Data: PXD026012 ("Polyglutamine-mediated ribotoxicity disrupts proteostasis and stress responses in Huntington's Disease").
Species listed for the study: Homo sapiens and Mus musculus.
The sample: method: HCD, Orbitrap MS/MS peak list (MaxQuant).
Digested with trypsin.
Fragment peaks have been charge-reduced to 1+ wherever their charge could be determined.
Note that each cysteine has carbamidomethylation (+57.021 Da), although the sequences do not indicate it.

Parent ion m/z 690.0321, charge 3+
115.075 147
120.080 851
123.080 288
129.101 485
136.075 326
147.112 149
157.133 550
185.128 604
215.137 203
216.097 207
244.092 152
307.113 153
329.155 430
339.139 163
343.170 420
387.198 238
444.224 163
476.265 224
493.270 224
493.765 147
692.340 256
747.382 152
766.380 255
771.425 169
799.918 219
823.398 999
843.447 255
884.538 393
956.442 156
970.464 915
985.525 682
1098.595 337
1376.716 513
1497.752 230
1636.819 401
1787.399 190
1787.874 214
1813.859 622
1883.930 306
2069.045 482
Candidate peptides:
1) ALANSKTVAEIFGNSNYLR, probability 90%
PTMs: none
Chemical formula: C91H146N26O29
Calculated monoisotopic mass: 2067.0749 Da
Mass error: -0.2 ppm
Matched intensity: 44%
Bond coverage: 5 of 18
Observed mass: 2067.074 Da
Assignments: [(766.38, "y6"), (823.40, "y7"), (970.46, "y8"), (1883.93, "y17"), (185.13, "b2"), (985.53, "b10"), (493.27, "b10^2"), (1098.60, "b11"), (157.13, "a2"), (120.08, "immonium F"), (136.08, "immonium Y")]